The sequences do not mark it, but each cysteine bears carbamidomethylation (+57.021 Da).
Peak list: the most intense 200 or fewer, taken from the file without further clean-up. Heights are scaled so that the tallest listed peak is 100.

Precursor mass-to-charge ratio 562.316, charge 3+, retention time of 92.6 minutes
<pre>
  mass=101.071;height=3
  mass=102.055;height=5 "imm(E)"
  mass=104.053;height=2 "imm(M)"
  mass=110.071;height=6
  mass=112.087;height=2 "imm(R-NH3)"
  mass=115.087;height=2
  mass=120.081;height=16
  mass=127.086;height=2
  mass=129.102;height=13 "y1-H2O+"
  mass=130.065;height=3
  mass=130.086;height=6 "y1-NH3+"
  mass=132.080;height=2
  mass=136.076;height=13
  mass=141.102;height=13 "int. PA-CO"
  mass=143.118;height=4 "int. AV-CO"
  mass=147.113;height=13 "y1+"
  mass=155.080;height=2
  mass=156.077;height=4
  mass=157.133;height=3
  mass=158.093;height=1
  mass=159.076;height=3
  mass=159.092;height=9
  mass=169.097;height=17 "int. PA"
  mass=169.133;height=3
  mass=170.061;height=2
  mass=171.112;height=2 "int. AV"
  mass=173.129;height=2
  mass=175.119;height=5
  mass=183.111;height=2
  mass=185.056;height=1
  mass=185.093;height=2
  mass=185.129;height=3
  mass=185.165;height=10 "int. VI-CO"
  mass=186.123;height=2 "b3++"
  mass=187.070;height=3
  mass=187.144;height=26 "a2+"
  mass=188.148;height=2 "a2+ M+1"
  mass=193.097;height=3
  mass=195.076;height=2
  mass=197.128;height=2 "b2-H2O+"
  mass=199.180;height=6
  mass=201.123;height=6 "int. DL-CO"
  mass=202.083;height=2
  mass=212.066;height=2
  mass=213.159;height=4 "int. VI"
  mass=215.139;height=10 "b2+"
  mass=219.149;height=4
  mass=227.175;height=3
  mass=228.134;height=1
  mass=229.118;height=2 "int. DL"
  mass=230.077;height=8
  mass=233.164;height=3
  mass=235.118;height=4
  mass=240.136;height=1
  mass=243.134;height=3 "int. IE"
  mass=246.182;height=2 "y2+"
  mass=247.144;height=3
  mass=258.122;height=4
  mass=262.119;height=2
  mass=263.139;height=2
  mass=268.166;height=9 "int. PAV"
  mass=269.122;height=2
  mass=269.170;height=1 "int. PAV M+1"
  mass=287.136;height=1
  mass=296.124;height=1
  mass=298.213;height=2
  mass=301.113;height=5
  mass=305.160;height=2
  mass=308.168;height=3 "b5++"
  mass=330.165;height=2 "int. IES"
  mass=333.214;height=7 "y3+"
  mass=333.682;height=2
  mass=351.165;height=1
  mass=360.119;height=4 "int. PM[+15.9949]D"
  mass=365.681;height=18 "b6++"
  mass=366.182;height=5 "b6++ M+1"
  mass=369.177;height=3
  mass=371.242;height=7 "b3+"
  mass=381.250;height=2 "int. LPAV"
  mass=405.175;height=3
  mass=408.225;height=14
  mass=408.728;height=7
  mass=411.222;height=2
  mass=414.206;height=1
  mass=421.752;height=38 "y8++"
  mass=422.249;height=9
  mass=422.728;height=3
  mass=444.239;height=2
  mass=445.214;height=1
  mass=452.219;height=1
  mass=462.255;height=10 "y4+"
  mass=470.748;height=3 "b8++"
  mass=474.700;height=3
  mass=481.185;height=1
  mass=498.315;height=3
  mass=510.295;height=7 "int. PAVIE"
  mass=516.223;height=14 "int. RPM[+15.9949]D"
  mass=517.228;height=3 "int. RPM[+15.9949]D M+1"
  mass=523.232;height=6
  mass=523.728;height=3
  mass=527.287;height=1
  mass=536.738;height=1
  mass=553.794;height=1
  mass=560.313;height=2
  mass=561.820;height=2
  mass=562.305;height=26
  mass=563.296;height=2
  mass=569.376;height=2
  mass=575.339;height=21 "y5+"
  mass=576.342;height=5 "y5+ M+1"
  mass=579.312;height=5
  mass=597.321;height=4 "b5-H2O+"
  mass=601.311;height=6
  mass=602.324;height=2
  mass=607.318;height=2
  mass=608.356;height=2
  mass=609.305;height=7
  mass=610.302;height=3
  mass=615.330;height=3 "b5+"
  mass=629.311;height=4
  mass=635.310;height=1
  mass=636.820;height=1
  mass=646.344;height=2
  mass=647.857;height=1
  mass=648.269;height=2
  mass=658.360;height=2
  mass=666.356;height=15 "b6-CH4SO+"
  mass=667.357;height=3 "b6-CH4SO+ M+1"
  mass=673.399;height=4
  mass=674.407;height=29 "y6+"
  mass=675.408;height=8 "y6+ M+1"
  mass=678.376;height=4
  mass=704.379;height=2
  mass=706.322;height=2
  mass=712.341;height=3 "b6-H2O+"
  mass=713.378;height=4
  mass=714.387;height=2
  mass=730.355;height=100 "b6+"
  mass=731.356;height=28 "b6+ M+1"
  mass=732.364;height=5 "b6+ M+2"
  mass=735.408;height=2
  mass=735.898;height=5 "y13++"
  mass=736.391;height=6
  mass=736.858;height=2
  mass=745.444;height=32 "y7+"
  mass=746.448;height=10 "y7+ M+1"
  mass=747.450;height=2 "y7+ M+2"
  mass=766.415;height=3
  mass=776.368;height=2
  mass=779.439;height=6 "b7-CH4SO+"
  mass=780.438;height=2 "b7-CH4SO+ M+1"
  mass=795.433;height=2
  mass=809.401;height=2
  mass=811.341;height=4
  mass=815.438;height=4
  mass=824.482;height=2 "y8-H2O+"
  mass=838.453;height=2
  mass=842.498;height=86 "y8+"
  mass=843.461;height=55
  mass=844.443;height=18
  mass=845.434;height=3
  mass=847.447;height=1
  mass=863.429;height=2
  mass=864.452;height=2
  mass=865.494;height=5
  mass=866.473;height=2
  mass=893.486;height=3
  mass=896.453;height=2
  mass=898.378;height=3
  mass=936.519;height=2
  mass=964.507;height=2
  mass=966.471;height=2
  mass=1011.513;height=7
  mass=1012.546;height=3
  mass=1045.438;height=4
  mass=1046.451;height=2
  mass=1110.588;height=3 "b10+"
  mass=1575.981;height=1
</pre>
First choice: TIRPM[+15.9949]DLPAVIESVK
ID confidence: confident
Intensity explained: 59%
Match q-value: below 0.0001
Order not shown by the fragments: T1-I2, P4-M5

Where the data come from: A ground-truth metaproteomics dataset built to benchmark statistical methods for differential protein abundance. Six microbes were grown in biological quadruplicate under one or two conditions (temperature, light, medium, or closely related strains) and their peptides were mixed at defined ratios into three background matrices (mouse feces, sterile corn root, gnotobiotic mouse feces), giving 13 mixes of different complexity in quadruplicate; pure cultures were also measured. Cleavage enzyme: trypsin. Note that the data were acquired on Orbitrap Exploris 480 with HCD fragmentation.